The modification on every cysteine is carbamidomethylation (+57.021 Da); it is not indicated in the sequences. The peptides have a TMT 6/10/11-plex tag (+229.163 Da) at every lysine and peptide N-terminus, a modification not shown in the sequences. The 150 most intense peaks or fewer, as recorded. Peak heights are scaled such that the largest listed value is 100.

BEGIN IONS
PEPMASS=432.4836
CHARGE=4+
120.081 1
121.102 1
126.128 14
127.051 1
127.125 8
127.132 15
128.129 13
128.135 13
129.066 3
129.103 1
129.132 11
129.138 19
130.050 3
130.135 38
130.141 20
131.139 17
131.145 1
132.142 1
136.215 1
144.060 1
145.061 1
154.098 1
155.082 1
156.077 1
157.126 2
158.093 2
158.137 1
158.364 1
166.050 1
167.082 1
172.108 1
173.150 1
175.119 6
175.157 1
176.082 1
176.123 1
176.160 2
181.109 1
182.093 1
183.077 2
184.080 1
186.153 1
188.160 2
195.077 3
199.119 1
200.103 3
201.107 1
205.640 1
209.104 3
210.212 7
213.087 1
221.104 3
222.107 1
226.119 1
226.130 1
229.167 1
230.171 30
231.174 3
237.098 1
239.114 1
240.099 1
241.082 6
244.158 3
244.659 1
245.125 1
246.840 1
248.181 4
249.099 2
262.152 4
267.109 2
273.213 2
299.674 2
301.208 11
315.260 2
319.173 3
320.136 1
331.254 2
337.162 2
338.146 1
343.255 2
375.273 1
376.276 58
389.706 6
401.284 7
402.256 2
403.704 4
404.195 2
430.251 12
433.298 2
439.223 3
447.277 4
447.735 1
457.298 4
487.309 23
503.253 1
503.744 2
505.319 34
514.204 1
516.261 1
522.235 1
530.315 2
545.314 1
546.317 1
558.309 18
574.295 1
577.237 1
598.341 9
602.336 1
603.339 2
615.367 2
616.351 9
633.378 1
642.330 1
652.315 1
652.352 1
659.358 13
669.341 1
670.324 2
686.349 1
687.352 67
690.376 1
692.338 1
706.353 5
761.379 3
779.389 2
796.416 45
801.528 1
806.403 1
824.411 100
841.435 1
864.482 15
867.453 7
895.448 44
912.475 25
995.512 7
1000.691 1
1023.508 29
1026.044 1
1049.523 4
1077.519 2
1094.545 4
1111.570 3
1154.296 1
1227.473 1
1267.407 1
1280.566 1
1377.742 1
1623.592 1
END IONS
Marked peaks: y1 +K at 376.276 | y2 +E at 505.319 | y3 +Q at 633.378 | b1 +A at 301.208 | b2 +E at 430.251 | b3 +Q at 558.309 | b4 +E at 687.352 | b5 +H at 824.411 | b6 +A at 895.448 | b7 +Q at 1023.508 | b8 +A at 1094.545 | y2-H2O at 487.309 | y2-H2O^2 at 244.158 | y3-H2O at 615.367 | y3-NH3 at 616.351 | b4-H2O at 669.341 | b4-NH3 at 670.324 | b5-H2O at 806.403 | b5-H2O^2 at 403.704 | b5-NH3^2 at 404.195 | b6-H2O^2 at 439.223 | b7-H2O^2 at 503.253 | b7-NH3^2 at 503.744 | b8-NH3 at 1077.519 | a1 at 273.213 | a2 at 402.256 | a3 at 530.315 | a4 at 659.358 | a5 at 796.416 | a6 at 867.453 | a7 at 995.512 | internal-AQ-CO at 172.108 | internal-HA-CO at 181.109 | internal-AQ at 200.103 | internal-HA at 209.104 | internal-EH-CO at 239.114 | internal-EH-H2O at 249.099 | internal-EH at 267.109 | internal-EHA-H2O at 320.136 | internal-HAQ at 337.162 | internal-EHA at 338.146 | whole tag at 230.171 | reporter ion at 126.128 | reporter ion at 127.125 | reporter ion at 127.132 | reporter ion at 128.129 | reporter ion at 128.135 | reporter ion at 129.132 | reporter ion at 129.138 | reporter ion at 130.135 | reporter ion at 130.141 | reporter ion at 131.139 | reporter ion at 131.145 | reporter ion iso1 at 132.142 | internal-AQ iso1 at 201.107 | whole tag iso1 at 231.174 | y2-H2O^2 iso1 at 244.659
Sequences that fit:
- AEQEHAQAQEK (very high, 99%)
PTMs: only the fixed ones | Matched intensity: 80% | Bond coverage: 10 of 10 | Observed mass: 1725.905 Da

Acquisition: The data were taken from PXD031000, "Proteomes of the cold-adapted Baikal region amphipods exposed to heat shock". Experimental condition: organism: Eulimnogammarus verrucosus; material: whole body; mixed conditions: heat shock (24.6 °C, 24 h), control 6 °C before and after exposition, pooled reference. The sample was digested using trypsin. Instrument = Q Exactive. Charge deconvolution was applied to those fragments whose charge was readable.